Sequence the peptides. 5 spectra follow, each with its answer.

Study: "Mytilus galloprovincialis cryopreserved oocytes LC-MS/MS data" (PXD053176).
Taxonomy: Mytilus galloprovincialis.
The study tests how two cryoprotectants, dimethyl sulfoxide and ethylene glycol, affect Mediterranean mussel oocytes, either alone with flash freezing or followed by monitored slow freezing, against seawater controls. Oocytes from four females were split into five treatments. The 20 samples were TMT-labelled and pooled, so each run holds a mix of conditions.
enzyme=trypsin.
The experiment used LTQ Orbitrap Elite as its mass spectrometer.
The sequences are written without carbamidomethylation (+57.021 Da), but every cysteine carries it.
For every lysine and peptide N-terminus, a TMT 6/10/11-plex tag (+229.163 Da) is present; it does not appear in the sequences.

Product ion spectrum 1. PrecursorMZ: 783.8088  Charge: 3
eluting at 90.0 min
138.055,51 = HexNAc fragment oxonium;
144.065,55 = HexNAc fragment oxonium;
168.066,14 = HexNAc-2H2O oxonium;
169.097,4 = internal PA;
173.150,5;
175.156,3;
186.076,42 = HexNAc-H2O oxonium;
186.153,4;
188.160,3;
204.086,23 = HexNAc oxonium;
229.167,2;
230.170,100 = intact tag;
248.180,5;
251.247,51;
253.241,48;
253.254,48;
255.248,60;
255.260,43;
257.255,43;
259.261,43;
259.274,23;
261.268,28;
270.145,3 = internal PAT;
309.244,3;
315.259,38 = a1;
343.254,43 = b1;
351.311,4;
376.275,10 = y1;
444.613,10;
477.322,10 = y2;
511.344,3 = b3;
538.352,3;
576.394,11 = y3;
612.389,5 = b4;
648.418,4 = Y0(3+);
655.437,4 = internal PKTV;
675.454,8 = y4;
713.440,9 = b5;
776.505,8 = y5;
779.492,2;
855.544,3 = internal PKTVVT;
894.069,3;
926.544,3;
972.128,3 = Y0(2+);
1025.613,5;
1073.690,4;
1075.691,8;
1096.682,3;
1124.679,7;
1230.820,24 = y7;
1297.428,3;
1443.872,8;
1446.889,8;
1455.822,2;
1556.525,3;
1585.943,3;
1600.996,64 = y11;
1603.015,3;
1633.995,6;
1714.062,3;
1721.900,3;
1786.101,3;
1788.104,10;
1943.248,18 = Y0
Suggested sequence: LPATTPKTVVTK with O-linked sugar of composition HexNAc2 (+406.159 Da) (unlocalised)
Confidence in the match: 90%

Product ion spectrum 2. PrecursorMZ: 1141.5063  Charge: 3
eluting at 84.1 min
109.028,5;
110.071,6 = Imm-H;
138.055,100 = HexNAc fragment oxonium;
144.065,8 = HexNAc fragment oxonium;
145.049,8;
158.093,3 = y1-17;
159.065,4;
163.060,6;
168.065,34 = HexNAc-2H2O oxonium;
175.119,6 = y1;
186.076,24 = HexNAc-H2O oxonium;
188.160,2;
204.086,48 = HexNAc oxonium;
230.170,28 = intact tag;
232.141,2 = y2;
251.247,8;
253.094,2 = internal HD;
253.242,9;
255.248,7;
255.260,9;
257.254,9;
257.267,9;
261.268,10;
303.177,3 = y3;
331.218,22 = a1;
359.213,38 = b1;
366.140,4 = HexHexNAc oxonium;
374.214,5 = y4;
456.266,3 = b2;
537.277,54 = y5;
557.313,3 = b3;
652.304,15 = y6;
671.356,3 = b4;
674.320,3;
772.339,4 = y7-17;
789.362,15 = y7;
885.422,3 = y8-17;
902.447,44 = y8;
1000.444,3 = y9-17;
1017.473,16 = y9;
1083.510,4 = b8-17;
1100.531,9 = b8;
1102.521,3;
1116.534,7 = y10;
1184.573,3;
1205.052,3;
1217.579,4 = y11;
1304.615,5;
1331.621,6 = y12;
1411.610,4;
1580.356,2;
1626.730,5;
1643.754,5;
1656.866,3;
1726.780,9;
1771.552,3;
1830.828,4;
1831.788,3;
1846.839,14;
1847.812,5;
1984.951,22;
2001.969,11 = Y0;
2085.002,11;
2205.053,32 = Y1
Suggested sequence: EPTN[Glycan:HexNAc3Hex5]NTVDIHDYAAGR selected as M+1
Confidence in the match: 90%
Mods: an N-glycan of composition HexNAc3Hex5 on N4
Elemental formula: C136[13C]4H222N27[15N]O70
Calculated monoisotopic mass: 3420.4777 Da
Backbone bonds with an ion: 15 of 15
Protein match: GPR158/179 extracellular domain-containing protein (MGAL_10B008143, A0A8B6F1F9)
Location: 190-205

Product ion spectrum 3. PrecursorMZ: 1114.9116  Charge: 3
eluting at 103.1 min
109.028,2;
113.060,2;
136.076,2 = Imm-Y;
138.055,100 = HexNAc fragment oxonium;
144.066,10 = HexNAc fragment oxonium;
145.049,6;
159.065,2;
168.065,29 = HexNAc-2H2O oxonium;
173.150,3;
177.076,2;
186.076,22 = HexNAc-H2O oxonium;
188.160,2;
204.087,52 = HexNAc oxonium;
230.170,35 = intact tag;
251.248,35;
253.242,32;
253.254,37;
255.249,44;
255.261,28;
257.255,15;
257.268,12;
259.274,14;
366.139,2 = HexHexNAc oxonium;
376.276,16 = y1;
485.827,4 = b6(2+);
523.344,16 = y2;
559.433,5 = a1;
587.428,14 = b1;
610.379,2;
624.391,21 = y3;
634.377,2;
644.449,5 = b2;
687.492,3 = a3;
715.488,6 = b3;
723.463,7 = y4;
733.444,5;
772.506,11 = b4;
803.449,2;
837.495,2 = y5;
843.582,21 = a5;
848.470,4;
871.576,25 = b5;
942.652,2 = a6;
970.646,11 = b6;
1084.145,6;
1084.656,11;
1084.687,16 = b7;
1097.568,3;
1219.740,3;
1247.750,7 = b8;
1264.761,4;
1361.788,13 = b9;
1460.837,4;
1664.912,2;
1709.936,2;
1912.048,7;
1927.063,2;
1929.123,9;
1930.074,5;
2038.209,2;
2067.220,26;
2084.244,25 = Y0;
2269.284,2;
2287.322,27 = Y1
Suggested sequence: KGAGVVNYN[Glycan:HexNAc3Hex4]VTFK selected as M+1
Confidence in the match: 90%
Mods: an N-glycan of composition HexNAc3Hex4 on N9
Elemental formula: C136[13C]12H240N23[15N]3O59
Calculated monoisotopic mass: 3340.6893 Da
Backbone bonds with an ion: 12 of 12
Protein match: Vitellogenin domain-containing protein (MGAL_10B068583, A0A8B6DJL7)
Location: 1230-1242

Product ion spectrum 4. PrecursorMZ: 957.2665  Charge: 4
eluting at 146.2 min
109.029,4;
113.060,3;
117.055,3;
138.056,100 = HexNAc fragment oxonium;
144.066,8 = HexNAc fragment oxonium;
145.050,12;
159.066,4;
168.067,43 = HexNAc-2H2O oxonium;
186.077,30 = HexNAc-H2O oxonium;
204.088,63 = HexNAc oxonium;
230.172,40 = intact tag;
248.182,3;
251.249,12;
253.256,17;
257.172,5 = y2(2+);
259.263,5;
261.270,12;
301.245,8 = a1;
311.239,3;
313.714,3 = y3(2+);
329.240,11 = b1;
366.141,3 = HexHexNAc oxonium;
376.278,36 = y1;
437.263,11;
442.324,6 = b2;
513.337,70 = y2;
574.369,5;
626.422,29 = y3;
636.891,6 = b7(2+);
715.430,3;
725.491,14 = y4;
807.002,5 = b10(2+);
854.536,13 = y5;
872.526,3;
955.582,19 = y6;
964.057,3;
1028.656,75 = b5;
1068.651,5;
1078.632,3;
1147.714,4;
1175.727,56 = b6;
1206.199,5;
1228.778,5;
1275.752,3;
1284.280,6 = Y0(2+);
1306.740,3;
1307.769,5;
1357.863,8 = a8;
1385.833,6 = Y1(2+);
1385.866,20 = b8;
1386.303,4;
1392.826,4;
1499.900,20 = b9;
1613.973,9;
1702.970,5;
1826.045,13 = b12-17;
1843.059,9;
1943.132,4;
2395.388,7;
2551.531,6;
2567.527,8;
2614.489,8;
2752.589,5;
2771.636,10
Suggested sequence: VLNKDFPLNLTEVIHK with an N-glycan of about 1257 Da, composition not settled, taking the precursor as the M+1 isotope peak
Confidence in the match: 90%

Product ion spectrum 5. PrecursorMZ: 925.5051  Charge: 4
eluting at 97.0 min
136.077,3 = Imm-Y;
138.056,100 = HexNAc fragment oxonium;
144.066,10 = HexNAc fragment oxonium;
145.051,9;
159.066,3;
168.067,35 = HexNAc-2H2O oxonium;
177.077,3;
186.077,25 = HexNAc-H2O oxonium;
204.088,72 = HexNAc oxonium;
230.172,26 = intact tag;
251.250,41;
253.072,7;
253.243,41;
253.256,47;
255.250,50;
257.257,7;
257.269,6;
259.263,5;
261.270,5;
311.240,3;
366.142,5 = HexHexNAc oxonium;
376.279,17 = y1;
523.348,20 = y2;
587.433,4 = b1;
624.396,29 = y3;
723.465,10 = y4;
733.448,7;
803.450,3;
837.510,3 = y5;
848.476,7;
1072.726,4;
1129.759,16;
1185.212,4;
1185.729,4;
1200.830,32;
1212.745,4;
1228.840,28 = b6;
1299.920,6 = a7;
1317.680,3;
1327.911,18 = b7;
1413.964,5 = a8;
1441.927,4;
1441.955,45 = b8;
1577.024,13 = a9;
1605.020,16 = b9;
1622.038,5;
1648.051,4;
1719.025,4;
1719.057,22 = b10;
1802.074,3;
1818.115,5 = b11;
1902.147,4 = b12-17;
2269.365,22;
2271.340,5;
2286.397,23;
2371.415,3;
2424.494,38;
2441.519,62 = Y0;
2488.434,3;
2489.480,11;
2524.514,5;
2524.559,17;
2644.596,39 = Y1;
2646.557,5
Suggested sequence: KKGAGVVNYNVTFK with an N-glycan of about 1257 Da, composition not settled
Confidence in the match: 90%